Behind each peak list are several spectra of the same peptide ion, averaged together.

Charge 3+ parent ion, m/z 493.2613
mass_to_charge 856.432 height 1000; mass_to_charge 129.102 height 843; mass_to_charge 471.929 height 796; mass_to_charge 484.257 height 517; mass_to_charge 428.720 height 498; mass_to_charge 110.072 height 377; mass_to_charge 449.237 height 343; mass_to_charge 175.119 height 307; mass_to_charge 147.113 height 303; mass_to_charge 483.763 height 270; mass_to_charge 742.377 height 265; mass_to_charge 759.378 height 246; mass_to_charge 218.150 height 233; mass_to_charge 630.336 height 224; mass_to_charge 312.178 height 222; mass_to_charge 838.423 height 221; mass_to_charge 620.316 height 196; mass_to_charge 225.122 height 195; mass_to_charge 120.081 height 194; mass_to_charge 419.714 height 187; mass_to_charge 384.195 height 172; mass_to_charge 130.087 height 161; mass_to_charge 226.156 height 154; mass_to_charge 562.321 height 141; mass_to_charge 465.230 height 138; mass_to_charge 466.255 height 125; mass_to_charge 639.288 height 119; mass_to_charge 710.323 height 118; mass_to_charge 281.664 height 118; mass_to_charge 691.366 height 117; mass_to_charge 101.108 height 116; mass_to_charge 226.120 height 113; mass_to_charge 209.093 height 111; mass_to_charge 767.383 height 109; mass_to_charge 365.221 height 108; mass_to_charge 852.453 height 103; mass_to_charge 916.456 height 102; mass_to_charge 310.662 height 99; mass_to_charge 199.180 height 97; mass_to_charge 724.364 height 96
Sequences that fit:
* LLRM[+15.9949]EQELHHR [almost certain, 99%]
Modified residues: oxidation on M4; Molecular formula: C62H104N22O18S; Calculated monoisotopic mass: 1476.7620 Da; Species: Escherichia coli; Order not shown by the fragments: L1-Q6
Annotation: imm(H) = 110.072, y1 = 175.119, a2 = 199.180, y3²⁺ = 225.122, y4²⁺ = 281.664, y2 = 312.178, y3 = 449.237, p-CH4SO³⁺ = 471.929, y4 = 562.321, y5 = 691.366, b7-CH4SO = 852.453, b7 = 916.456

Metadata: The sample was prepared from Escherichia coli. Fragmentation was done with HCD.